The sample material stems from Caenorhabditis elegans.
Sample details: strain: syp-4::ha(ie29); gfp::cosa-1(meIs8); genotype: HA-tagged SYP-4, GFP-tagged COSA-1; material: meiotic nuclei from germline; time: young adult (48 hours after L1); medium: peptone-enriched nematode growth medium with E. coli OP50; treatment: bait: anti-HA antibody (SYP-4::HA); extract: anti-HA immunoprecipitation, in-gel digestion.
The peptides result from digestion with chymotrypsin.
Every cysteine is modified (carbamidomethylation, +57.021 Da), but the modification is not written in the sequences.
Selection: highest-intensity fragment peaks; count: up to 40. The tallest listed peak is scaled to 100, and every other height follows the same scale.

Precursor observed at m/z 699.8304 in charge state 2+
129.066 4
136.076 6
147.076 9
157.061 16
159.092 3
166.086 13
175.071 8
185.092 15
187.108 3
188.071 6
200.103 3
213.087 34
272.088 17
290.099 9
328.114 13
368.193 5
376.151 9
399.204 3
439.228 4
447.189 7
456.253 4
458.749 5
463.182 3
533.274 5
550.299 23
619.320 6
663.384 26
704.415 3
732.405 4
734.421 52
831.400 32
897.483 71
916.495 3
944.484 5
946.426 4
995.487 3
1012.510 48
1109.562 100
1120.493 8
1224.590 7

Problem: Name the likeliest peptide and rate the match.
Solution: SSDPDYAIRDLF
Confidence: confident
Not ruled out: -

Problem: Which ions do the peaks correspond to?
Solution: 166.086 = y1; 550.299 = y4; 663.384 = y5; 734.421 = y6; 897.483 = y7; 1012.510 = y8; 1109.562 = y9; 1224.590 = y10; 175.071 = b2; 290.099 = b3; 1120.493 = b10; 533.274 = y4-NH3; 995.487 = y8-NH3; 157.061 = b2-H2O; 272.088 = b3-H2O; 147.076 = a2; 185.092 = DP-CO internal; 213.087 = DP internal; 328.114 = DPD internal; 376.151 = PDY internal; 447.189 = PDYA internal; 136.076 = immonium Y

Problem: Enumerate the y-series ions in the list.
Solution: y1, y4, y5, y6, y7, y8, y9 and y10.

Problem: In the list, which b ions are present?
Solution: b2, b3 and b10.